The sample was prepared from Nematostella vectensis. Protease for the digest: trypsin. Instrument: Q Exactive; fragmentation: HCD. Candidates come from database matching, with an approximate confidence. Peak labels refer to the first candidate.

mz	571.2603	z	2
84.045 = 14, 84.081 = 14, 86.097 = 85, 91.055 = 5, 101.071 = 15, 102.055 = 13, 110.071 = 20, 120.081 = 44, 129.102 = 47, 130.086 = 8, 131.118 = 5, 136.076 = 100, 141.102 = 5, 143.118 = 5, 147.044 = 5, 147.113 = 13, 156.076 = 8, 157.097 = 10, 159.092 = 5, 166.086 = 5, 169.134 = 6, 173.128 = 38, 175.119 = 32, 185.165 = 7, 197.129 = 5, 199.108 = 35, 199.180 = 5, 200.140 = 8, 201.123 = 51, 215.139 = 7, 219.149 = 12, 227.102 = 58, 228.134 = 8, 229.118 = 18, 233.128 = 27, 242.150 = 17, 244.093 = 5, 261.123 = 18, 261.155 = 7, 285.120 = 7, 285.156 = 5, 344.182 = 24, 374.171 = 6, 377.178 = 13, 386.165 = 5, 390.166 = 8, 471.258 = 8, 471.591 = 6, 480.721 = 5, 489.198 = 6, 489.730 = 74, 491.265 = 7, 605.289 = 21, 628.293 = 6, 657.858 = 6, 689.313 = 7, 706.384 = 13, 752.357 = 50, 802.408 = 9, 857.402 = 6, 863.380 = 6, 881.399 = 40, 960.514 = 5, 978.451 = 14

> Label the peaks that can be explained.
136.08 → Y immonium
86.10 → L/I immonium
489.73 → y8++
227.10 → int. PE
201.12 → int. LS
752.36 → y6
120.08 → F immonium
881.40 → y7
173.13 → int. LS-CO
199.11 → int. PE-CO
175.12 → y1
233.13 → a2
605.29 → y5
229.12 → int. DL
261.12 → b2
978.45 → y8
84.05 → E-H2O immonium
377.18 → y3
102.06 → E immonium
390.17 → b3
689.31 → int. PEFDLS
489.20 → int. PEFD
863.38 → y7-H2O
374.17 → int. PEF
480.72 → y8-H2O++

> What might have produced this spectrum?
1. YPEFDLSDR: 99%

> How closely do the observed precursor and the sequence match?
The calculated m/z equals 571.2617; accordingly, the error equals -2.4 ppm.

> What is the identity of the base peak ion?
m/z 136.076 represents Y immonium, namely the immonium ion of tyrosine.

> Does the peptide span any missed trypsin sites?
No missed sites.